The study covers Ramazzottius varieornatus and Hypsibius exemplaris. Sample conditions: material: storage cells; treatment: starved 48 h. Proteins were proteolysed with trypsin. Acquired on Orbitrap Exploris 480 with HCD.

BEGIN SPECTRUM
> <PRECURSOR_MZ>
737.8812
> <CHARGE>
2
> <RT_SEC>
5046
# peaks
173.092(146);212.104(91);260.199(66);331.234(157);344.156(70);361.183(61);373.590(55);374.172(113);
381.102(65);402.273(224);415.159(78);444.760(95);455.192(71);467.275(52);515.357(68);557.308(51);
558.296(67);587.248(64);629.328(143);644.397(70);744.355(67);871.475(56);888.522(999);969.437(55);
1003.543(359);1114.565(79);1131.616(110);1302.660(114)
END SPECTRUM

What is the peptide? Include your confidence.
{"ATGNQDPFEIAAIK": "99%"}

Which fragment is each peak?
173.09 -> b2, 212.10 -> b3-18, 260.20 -> y2, 331.23 -> y3, 344.16 -> b4, 374.17 -> int. PFE, 402.27 -> y4, 415.16 -> int. GNQD, 444.76 -> y8(2+), 455.19 -> b5-17, 515.36 -> y5, 557.31 -> y10-18(2+), 558.30 -> int. PFEIA, 587.25 -> b6, 629.33 -> int. PFEIAA, 644.40 -> y6, 871.48 -> y8-17, 888.52 -> y8, 1003.54 -> y9, 1114.57 -> y10-17, 1131.62 -> y10, 1302.66 -> y12

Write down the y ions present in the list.
y2, y3, y4, y5, y6, y8, y9, y10 and y12.

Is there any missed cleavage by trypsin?
No.

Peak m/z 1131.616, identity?
The ion observed at m/z 1131.616 is y10. It represents the last 10 residues (QDPFEIAAIK), charge 1+.

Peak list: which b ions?
b2, b4 and b6.